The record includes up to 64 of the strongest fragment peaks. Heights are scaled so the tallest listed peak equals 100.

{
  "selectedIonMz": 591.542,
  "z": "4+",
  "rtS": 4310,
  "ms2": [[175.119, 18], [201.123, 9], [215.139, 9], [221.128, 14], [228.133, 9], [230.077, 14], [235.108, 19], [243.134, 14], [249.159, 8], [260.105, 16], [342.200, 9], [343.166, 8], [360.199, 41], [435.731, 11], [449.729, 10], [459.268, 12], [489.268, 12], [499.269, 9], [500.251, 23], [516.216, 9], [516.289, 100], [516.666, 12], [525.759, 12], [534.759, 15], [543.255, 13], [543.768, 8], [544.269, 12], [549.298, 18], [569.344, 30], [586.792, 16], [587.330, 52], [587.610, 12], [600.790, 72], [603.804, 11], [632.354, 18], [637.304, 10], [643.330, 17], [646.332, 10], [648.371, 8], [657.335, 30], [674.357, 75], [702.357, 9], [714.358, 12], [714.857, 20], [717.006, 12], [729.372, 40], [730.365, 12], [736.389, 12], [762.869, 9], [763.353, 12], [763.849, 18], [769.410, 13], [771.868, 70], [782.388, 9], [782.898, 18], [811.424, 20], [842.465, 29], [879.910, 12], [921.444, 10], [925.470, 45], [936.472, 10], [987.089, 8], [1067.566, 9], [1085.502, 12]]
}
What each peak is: y1+ +R (175.119); y3+ +AN (360.199); y4+ +V (459.268); y5+ +G (516.289); y6+ +A (587.330); y7+ +S (674.357); y10++ +NDF (525.759); b5+ (632.354); b6+ +H (769.410); b7++ +E (449.729); b8++ +T (500.251); b9++ +S (543.768); b10++ +N (600.790); b11++ +I (657.335); b12++ +N (714.358); b13++ +D (771.868); y5-NH3+ (499.269); b9-H2O++ (534.759); b13-H2O++ (762.869); b13-NH3++ (763.353); b15-H2O++ (879.910); LT internal (215.139); NI internal (228.133); ND internal (230.077); FS internal (235.108); b12++ isotope (714.857); b13-NH3++ isotope (763.849)
Putative IDs:
  [Carbamidomethyl]-RLTGFHETSNINDFSAGVANR | 0.50
  RLTGFH[Carbamidomethyl]ETSNINDFSAGVANR | 0.05
The peaks do not settle the modification site.
Measured neutral mass: 2362.139 Da

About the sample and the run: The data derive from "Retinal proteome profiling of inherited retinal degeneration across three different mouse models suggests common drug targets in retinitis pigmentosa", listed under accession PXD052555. The sample was prepared from Mus musculus. Experimental condition: material: retina; genotype: wild type; health: healthy; time: postnatal day 38; setting: dark rearing to postnatal day 28, then cyclic light rearing for 9 days; sex: female. Protease for the digest: trypsin. The instrument was Q Exactive, and the fragmentation method was HCD.